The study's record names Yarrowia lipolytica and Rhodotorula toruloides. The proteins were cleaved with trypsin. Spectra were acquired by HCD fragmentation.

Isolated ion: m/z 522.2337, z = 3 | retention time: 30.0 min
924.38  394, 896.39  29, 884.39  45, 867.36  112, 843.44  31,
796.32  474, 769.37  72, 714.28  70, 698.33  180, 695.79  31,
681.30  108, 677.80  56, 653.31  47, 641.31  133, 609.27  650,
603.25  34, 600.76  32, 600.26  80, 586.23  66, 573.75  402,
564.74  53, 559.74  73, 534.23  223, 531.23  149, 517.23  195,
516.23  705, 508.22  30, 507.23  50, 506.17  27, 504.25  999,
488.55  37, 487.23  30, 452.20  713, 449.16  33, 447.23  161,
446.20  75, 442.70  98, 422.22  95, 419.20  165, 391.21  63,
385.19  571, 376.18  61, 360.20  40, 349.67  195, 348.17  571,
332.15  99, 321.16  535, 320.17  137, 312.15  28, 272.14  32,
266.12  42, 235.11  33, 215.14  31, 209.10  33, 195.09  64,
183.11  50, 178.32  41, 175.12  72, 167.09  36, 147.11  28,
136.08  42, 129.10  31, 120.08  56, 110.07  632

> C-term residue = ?
Arginine (R).

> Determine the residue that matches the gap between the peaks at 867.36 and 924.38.
Subtraction gives 57.02, which matches the residue mass of glycine (G) (57.02).

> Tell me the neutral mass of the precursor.
Using (m/z − 1.00728) × 3, the mass is 1563.679 Da.

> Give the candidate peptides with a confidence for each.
{"[-17.0265]-QVHADFDAGHGSANR": "99%"}

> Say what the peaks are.
504.25 y5, 452.20 y13 3+, 516.23 y10 2+, 609.27 y12 2+, 110.07 imm H, 348.17 b3, 385.19 y8 2+, 321.16 y6 2+, 796.32 b7, 573.75 y11 2+, 924.38 b9, 534.23 b5, 349.67 y7 2+, 698.33 y7, 419.20 b4, 447.23 y4, 531.23 b10 2+, 320.17 a3, 641.31 y6, 867.36 b8, 681.30 b6, 332.15 b6-H2O 2+, 442.70 y9 2+, 600.26 y12-H2O 2+, 559.74 b11 2+, 769.37 y8, 175.12 y1, 195.09 internal-GH, 391.21 a4, 376.18 y8-H2O 2+, 120.08 imm F, 677.80 y13 2+, 564.74 y11-H2O 2+, 183.11 a2, 507.23 y10-H2O 2+, 653.31 a6, 266.12 internal-AGH, 360.20 y3, 167.09 internal-GH-CO, 603.25 b12 2+, 449.16 internal-ADFD, 209.10 internal-HA, 600.76 y12-NH3 2+, 272.14 y2-NH3, 695.79 b14 2+, 487.23 y5-NH3, 896.39 a9, 312.15 y6-H2O 2+